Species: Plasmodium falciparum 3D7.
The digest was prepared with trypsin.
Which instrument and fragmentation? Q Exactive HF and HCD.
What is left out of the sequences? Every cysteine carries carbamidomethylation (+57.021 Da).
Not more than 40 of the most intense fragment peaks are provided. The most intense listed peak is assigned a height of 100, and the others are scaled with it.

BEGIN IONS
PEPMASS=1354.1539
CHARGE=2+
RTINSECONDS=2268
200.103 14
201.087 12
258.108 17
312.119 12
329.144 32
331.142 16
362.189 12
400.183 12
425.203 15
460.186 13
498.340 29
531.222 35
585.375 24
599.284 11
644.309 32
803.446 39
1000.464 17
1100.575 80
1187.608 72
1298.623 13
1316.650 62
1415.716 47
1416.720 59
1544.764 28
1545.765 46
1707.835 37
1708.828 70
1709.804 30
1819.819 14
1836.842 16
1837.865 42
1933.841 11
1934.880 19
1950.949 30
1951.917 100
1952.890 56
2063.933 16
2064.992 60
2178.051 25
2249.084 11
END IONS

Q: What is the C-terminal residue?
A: That is arginine (R).

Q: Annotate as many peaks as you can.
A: 200.103 [int AQ]; 201.087 [int EA]; 258.108 [int QE]; 329.144 [int AQE]; 331.142 [b3]; 400.183 [int AQEA]; 460.186 [b4]; 498.340 [y4]; 531.222 [b5]; 585.375 [y5]; 644.309 [b6]; 803.446 [y7]; 1000.464 [b9]; 1100.575 [y10]; 1187.608 [y11]; 1298.623 [y12-H2O]; 1316.650 [y12]; 1415.716 [y13]; 1416.720 [y13 13C]; 1544.764 [y14]; 1545.765 [y14 13C]; 1707.835 [y15]; 1708.828 [y15 13C]; 1819.819 [y16-NH3]; 1836.842 [y16]

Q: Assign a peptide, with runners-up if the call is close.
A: MAQEALLNEYEVESPAESMSPILR (0.99)

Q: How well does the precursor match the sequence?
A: The theoretical value, m/z 1354.1513, yields a relative error of +1.9 ppm.

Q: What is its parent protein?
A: Skeleton-binding protein 1 (PF3D7_0501300, Q8I487), residues 174 to 197.

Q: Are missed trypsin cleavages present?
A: No site was missed.

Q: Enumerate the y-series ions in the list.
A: y4, y5, y7, y10, y11, y12, y13, y14, y15 and y16.